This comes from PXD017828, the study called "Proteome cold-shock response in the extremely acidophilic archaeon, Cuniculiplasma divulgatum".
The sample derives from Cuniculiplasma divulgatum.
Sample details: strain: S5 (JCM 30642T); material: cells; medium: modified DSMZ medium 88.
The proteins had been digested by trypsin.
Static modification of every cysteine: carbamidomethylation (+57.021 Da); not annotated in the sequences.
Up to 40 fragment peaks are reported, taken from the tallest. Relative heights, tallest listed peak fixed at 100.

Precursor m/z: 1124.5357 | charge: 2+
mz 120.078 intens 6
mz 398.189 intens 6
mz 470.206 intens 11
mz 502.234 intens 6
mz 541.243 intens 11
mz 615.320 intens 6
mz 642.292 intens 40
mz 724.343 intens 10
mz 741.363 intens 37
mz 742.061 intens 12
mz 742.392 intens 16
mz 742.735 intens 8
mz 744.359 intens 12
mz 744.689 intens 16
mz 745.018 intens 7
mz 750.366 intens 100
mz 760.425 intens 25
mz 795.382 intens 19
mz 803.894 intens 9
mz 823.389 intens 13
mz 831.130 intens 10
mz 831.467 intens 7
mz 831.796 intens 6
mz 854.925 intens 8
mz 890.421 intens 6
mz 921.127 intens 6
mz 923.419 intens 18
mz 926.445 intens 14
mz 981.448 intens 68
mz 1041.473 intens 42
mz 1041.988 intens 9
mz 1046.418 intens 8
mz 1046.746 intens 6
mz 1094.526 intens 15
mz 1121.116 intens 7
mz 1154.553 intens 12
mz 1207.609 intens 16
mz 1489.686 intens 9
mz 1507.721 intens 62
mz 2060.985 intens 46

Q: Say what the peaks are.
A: 470.206 (y3), 541.243 (y4), 642.292 (y5), 724.343 (b6), 741.363 (y6), 795.382 (b7), 803.894 (b15^2), 926.445 (y8), 981.448 (b9), 1041.473 (y9), 1094.526 (b10), 1154.553 (y10), 1207.609 (b11), 1489.686 (b14-H2O), 1507.721 (b14)

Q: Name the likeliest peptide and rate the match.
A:
* HIGWTEAADILDNAVTACYK	0.99

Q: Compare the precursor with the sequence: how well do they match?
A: The theoretical m/z is 1124.5388, which gives an error of -2.7 ppm.